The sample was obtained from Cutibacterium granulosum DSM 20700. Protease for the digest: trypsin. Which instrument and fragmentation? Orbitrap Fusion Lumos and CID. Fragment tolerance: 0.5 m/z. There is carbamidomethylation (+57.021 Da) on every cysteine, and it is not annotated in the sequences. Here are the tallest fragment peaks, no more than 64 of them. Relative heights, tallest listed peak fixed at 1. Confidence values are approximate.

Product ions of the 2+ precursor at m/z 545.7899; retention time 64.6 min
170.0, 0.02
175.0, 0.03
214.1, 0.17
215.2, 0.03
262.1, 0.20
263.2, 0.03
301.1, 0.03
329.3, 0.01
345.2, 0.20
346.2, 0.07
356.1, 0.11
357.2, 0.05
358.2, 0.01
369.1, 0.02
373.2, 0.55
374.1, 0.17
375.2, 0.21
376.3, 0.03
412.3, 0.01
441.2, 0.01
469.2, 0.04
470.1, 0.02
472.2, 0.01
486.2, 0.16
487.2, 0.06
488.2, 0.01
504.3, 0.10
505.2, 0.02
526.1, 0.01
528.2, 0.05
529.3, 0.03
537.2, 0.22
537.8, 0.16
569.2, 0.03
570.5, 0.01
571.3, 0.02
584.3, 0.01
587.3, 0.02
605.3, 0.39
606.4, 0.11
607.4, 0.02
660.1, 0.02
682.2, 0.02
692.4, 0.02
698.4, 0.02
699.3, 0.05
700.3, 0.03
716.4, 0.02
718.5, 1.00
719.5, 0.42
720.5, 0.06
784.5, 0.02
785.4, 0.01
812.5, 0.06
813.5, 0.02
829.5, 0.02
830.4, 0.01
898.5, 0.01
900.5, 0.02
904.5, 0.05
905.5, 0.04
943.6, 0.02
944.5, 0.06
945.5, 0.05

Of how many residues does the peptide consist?
8 amino acid residues.

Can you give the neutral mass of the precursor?
The value is 1089.565 Da, the product of (m/z − 1.00728) and 2.

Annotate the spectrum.
175.0 -> y1 +R | 262.1 -> y2 +S | 375.2 -> y3 +L | 504.3 -> y4 +E | 605.3 -> y5 +T | 718.5 -> y6 +L | 904.5 -> y7 +W | 373.2 -> b2 +WW | 486.2 -> b3 +L | 716.4 -> b5 +TE | 356.1 -> b2-NH3 | 469.2 -> b3-NH3 | 699.3 -> b5-NH3 | 345.2 -> a2 | 374.1 -> b2 13C | 376.3 -> y3 13C | 505.2 -> y4 13C | 606.4 -> y5 13C | 719.5 -> y6 13C

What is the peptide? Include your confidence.
WWLTELSR
Probability: 0.99
Could also be: none found